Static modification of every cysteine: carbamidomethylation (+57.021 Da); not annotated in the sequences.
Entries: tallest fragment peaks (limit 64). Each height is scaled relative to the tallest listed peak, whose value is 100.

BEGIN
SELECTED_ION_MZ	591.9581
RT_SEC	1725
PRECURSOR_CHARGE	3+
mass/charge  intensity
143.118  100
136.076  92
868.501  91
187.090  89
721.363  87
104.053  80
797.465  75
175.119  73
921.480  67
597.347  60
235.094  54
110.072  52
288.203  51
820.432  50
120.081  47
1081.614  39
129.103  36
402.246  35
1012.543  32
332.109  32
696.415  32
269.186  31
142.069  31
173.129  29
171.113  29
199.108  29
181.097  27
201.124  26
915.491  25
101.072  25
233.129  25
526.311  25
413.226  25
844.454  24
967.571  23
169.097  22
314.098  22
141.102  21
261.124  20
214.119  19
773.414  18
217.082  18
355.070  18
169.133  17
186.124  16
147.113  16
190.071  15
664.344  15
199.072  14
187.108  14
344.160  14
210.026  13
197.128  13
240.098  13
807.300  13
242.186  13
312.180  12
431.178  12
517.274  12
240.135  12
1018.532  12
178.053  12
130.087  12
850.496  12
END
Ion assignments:
mz,ion
175.119,y1
312.180,y2
413.226,y3
526.311,y4
597.347,y5
696.415,y6
797.465,y7
868.501,y8
967.571,y9
1081.614,y10
807.300,b7
850.496,y8-H2O
235.094,a2
314.098,DTD-H2O internal
332.109,DTD internal
431.178,DTDV internal
104.053,Imm-M
110.072,Imm-H
Ranked matches: {"MMDTDVNVATVALTHR": 0.99}
Precursor mass error: -1.4 ppm
Bonds covered: 10 of 15
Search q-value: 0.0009
Measured neutral mass: 1772.852 Da
Order not shown by the fragments: M1-V6
Another precursor seems to contribute: YPTVGFDINR/2 at m/z 591.30, with b2 261.124, y3 402.246, y4 517.274, y5 664.344, y6 721.363, y7 820.432, y8 921.480, y9 1018.532

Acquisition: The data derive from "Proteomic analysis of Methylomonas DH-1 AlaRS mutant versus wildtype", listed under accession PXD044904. The sample analysed here came from Methylomonas sp. Experimental condition: strain: DH-1; material: cells; medium: nitrate mineral salts medium with 20% methane. Enzyme: trypsin. Instrument: Q Exactive Plus; fragmentation: HCD.